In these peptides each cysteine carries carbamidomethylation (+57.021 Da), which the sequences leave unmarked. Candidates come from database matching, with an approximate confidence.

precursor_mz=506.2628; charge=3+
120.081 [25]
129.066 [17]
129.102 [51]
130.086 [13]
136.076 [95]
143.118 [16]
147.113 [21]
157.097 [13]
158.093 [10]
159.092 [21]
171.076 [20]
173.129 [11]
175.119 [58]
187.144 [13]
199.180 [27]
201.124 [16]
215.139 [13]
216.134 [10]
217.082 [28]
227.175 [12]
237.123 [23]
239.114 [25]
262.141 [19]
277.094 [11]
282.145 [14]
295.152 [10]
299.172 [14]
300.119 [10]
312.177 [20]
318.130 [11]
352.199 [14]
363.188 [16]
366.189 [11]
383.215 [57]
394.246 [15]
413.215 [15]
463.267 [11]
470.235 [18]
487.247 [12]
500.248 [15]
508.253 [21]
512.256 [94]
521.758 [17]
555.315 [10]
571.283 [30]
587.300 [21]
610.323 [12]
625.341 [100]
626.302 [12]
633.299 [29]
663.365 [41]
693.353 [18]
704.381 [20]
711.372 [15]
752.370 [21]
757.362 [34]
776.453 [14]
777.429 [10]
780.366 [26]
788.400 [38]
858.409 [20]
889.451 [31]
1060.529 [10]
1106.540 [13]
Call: QGLLSETYLEAHR
P(correct): 99%
Mods: none | Calculated mass: 1515.7682 Da | Precursor mass error: -1.0 ppm | Share of listed intensity explained: 41% | Bonds covered: 8 of 12 | Taxon: Homo sapiens | Neutral mass: 1515.767 Da | Residues whose order the peaks leave open: Q1-L3, L4-E6
Labelled peaks: 175.119 (y1 +R) | 312.177 (y2 +H) | 383.215 (y3 +A) | 512.256 (y4 +E) | 625.341 (y5 +L) | 788.400 (y6 +Y) | 889.451 (y7 +T) | 299.172 (b3 +QGL) | 295.152 (y2-NH3) | 366.189 (y3-NH3) | 282.145 (b3-NH3) | 394.246 (b4-H2O) | 610.323 (b6-H2O) | 711.372 (b7-H2O) | 158.093 (a2) | 300.119 (int SET-H2O) | 318.130 (int SET) | 136.076 (imm. Y)

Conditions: Taxonomy: Homo sapiens. Sample conditions: clinical group: histologically normal; time: adult; material: monocytes; extract: basic reversed-phase peptide fractionation; method: basic reversed-phase fractionation, LTQ Orbitrap Elite; fraction: 07. Precursors were fragmented using HCD.